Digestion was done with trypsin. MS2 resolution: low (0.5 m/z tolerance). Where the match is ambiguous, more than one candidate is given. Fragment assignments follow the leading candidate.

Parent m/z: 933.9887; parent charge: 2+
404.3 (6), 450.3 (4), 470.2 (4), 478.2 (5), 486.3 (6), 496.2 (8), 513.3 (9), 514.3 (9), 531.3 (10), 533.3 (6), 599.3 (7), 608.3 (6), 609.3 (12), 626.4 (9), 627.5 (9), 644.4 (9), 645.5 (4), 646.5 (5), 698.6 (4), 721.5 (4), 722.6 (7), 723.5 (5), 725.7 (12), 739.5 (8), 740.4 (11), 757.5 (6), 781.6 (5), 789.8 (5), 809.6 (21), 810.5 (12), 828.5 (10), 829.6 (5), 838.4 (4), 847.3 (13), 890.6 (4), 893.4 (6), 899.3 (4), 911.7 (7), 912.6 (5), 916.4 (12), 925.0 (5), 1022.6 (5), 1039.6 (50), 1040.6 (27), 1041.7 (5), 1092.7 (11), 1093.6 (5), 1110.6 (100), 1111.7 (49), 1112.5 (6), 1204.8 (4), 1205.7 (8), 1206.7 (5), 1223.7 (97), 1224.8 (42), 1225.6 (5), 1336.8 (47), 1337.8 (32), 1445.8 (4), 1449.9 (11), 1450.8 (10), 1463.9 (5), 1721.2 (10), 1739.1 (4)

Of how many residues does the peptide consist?
Peptide length = 16 residues.

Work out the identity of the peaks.
mz,ion
404.3,y3 +KEK
533.3,y4 +E
646.5,y5 +L
809.6,y6 +Y
1039.6,y8 +TE
1110.6,y9 +A
1223.7,y10 +L
1336.8,y11 +L
1449.9,y12 +L
725.7,y12++
847.3,y14++ +NE
890.6,y15++ +S
531.3,b5
644.4,b6 +L
757.5,b7 +L
828.5,b8 +A
1463.9,b13
1022.6,y8-NH3
1092.7,y9-H2O
1205.7,y10-H2O
513.3,b5-H2O
514.3,b5-NH3
626.4,b6-H2O
627.5,b6-NH3
739.5,b7-H2O
740.4,b7-NH3
1445.8,b13-H2O
925.0,precursor-H2O++
645.5,b6 isotope
829.6,b8 isotope
1111.7,y9 isotope
1224.8,y10 isotope
1337.8,y11 isotope
1450.8,y12 isotope

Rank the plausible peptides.
SSNELLLATEYLEKEK
Estimated confidence: 0.99
Not ruled out: nothing close

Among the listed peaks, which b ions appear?
b5, b6, b7, b8 and b13.

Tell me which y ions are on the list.
y3, y4, y5, y6, y8, y9, y10, y11, y12, y14 and y15.

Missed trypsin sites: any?
Number missed: 1, directly after K14.

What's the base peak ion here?
m/z 1110.6, ion y9, the last 9 residues (ATEYLEKEK), charge 1+.